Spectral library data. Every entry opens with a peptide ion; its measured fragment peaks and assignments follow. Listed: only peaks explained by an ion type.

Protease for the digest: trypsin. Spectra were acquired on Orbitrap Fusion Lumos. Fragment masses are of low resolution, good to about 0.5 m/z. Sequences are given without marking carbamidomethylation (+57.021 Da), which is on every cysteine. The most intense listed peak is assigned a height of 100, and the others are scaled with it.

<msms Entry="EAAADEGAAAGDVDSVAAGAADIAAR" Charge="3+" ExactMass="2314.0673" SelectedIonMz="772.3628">
<mass>272.26 315.24 317.22 430.33 440.32 458.19 527.31 545.35 564.76 569.30 587.32 598.31 616.38 626.35 665.97 669.42 687.46 697.36 706.56 715.39 726.42 744.51 768.36 786.40 815.51 839.40 857.40 886.52 896.51 914.47 929.50 985.58 1011.52 1026.57 1029.48 1072.64 1128.56 1187.72 1243.57 1312.60 1330.56</mass>
<y>4 4 5 14 8 9 5 14 8 6 7 6 30 8 9 5 26 15 12 22 7 100 11 25 70 8 20 83 5 9 4 11 5 5 31 11 11 14 7 33 12</y>
<ann>"b3+" "a4+" "y3+" "y4+" "b5-H2O+" "b5+" "y5-H2O+" "y5+" "b13++" "b6-H2O+" "b6+" "y6-H2O+" "y6+" "b7-H2O+" "b15++" "y7-H2O+" "y7+" "b8-H2O+" "b16-H2O++" "b8+" "y8-H2O+" "y8+" "b9-H2O+" "b9+" "y9+" "b10-H2O+" "b10+" "y10+" "b11-H2O+" "b11+" "y21++" "y11+" "b12-H2O+" "b24-H2O++" "b12+" "y12+" "b13+" "y13+" "b14+" "b15-H2O+" "b15+"</ann>
</msms>
Conf.: 0.99

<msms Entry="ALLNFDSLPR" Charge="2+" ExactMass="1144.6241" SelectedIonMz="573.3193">
<mass>157.17 185.12 272.16 298.24 367.36 385.29 412.32 472.34 473.21 542.43 559.28 564.51 587.35 734.43 744.40 831.43 848.47 944.51 961.56</mass>
<y>14 18 9 6 3 3 2 25 2 4 5 3 34 50 2 10 100 11 69</y>
<ann>"a2+ or y1-H2O+" "b2+" "y2+" "b3+" "y3-H2O+" "y3+" "b4+" "y4+" "y4+ iso1" "b5-NH3+" "b5+" "precursor-H2O++" "y5+" "y6+" "b7-NH3+" "y7-NH3+" "y7+" "y8-NH3+" "y8+"</ann>
</msms>
Conf.: 0.99